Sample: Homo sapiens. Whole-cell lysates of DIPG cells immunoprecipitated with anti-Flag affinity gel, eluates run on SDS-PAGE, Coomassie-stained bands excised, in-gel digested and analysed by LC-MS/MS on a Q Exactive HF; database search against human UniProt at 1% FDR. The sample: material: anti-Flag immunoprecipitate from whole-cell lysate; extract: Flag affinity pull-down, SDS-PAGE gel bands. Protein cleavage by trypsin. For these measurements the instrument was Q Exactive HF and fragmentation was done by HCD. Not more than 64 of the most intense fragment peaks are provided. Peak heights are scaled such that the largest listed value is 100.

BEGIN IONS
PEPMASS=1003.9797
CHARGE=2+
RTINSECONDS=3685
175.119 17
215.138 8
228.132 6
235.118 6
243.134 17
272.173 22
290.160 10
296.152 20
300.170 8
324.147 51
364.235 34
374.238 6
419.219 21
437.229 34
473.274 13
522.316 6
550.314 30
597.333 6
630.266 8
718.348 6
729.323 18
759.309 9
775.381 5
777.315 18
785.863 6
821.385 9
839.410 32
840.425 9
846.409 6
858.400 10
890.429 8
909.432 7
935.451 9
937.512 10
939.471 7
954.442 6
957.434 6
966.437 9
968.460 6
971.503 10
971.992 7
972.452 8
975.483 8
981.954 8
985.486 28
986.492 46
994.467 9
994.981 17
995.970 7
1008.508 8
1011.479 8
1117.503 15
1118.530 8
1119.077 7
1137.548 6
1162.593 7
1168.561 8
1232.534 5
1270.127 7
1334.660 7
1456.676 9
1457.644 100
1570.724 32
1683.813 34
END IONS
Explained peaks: y1 at 175.119, y7 at 839.410, y8 at 954.442, y9 at 1117.503, y10 at 1232.534, y12 at 1457.644, y12++ at 729.323, y13 at 1570.724, y13++ at 785.863, y14 at 1683.813, y15++ at 935.451, b2 at 324.147, b3 at 437.229, b4 at 550.314, b3-H2O at 419.219, a2 at 296.152, a4 at 522.316, p-H2O++ at 994.981, int WI at 300.170
Ranked matches:
  HWILPQDYDH[Carbamidomethyl]AQAEAR - weak
  HWILPQDYDHAQAE[Carbamidomethyl]AR - very weak
The peaks do not settle the modification site.